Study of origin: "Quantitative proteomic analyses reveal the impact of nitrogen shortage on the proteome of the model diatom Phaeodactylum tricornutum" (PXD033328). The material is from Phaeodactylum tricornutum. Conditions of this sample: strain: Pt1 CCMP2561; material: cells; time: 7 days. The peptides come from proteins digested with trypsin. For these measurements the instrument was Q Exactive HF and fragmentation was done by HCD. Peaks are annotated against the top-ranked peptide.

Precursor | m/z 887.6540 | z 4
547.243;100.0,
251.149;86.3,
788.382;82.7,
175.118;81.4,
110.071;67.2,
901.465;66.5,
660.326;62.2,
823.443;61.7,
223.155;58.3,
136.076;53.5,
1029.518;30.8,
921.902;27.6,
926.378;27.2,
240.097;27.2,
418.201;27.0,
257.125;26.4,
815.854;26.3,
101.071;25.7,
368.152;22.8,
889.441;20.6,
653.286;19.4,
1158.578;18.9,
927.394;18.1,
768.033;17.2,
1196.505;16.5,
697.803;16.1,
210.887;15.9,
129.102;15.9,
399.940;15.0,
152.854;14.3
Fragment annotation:
* 175.118 = y1
* 418.201 = y3
* 547.243 = y4
* 660.326 = y5
* 788.382 = y6
* 901.465 = y7
* 1029.518 = y8
* 251.149 = b2
* 653.286 = b6
* 926.378 = b9
* 815.854 = b17++
* 921.902 = b19++
* 223.155 = a2
* 257.125 = int. QQ
* 101.071 = imm(Q)
* 110.071 = imm(H)
* 136.076 = imm(Y)
Likeliest peptide: HLTDGESADSPSGHPAAPDYEQQQQLQLEQDR (prob. 90%)
Formula: C147H223N45O58; Calculated monoisotopic mass: 3546.5884 Da; Source protein: t-SNARE coiled-coil homology domain-containing protein (PHATRDRAFT_45881, B7FZ14); Protein positions: 172-203; Measured neutral mass: 3546.587 Da; Order not fixed by the main ion series: H1-L2, T3-E6, S7-D9, S10-A17, P18-D19, Y20-Q24, Q30-D31